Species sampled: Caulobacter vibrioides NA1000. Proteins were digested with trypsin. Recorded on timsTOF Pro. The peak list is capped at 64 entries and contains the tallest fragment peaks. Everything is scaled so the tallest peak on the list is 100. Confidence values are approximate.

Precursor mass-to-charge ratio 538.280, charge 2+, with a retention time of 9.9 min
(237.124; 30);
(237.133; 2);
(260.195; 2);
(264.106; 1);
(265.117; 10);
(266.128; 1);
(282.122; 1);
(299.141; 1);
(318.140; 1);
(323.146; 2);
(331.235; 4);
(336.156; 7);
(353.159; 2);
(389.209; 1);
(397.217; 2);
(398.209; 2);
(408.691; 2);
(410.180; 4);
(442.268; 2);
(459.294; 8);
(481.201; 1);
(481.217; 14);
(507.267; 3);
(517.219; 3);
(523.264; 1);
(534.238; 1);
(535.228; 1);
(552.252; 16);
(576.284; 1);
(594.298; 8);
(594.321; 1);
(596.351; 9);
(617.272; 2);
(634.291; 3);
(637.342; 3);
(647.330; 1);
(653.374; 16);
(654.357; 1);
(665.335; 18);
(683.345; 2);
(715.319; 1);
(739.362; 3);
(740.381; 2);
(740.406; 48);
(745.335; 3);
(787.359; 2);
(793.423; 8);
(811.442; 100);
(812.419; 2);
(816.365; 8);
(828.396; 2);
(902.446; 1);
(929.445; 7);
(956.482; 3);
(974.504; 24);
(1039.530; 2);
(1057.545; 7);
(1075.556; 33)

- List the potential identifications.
  TYASGHQALK
Match confidence: 99%

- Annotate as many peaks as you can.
  260.195 is y2, 331.235 is y3, 459.294 is y4, 596.351 is y5, 653.374 is y6, 740.406 is y7, 811.442 is y8, 974.504 is y9, 265.117 is b2, 336.156 is b3, 617.272 is b6, 745.335 is b7, 816.365 is b8, 408.691 is b8++, 929.445 is b9, 442.268 is y4-NH3, 793.423 is y8-H2O, 397.217 is y8-H2O++, 956.482 is y9-H2O, 318.140 is b3-H2O, 237.124 is a2, 1075.556 is p, 266.128 is internal HQ, 282.122 is internal SGH, 323.146 is internal GHQ, 353.159 is internal ASGH, 410.180 is internal SGHQ

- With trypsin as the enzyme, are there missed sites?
  Missed cleavages: none.